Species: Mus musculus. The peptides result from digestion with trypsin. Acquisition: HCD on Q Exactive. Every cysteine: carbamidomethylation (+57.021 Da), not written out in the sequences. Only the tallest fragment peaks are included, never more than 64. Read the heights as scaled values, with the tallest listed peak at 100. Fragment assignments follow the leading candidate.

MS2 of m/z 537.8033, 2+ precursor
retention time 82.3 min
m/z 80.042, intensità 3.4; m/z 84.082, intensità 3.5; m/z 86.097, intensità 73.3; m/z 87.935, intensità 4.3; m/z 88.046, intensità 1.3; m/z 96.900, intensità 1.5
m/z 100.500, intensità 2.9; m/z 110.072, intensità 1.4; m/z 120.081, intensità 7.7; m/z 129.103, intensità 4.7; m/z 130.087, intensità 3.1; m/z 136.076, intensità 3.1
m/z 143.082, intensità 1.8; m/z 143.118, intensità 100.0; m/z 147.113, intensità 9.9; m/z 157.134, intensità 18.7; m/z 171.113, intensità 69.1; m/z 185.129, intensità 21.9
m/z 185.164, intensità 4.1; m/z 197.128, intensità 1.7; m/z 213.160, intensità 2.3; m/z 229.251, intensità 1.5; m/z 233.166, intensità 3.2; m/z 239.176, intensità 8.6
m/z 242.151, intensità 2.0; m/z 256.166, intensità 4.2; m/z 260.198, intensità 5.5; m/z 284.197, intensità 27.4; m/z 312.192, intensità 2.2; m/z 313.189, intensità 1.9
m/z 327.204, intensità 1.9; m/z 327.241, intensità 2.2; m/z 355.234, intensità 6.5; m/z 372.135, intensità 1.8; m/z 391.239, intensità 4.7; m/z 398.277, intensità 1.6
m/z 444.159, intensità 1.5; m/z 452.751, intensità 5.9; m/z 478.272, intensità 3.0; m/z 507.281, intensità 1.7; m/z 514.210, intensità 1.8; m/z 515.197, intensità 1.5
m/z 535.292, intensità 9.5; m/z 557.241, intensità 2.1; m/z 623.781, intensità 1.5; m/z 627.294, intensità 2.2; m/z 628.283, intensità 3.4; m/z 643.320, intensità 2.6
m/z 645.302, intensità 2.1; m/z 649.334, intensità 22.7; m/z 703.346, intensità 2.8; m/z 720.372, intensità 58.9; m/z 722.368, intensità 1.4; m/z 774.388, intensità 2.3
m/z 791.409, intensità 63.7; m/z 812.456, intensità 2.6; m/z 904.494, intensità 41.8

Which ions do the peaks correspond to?
147.113 (y1 +K) | 260.198 (y2 +L) | 391.239 (y3 +M) | 478.272 (y4 +S) | 535.292 (y5 +G) | 649.334 (y6 +N) | 720.372 (y7 +A) | 791.409 (y8 +A) | 904.494 (y9 +L) | 452.751 (y9++) | 171.113 (b2 +AV) | 284.197 (b3 +L) | 355.234 (b4 +A) | 129.103 (y1-H2O) | 130.087 (y1-NH3) | 703.346 (y7-NH3) | 774.388 (y8-NH3) | 143.118 (a2) | 327.241 (a4) | 143.082 (internal AA) | 157.134 (internal LA-CO) | 185.129 (internal LA) | 185.164 (internal VL-CO) | 213.160 (internal VL) | 256.166 (internal LAA) | 84.082 (imm. K-NH3) | 86.097 (imm. L/I)

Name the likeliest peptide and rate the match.
AVLAANGSMLK (confidence 0.99)

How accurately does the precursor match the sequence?
Computed m/z 537.8024, giving +1.6 ppm error.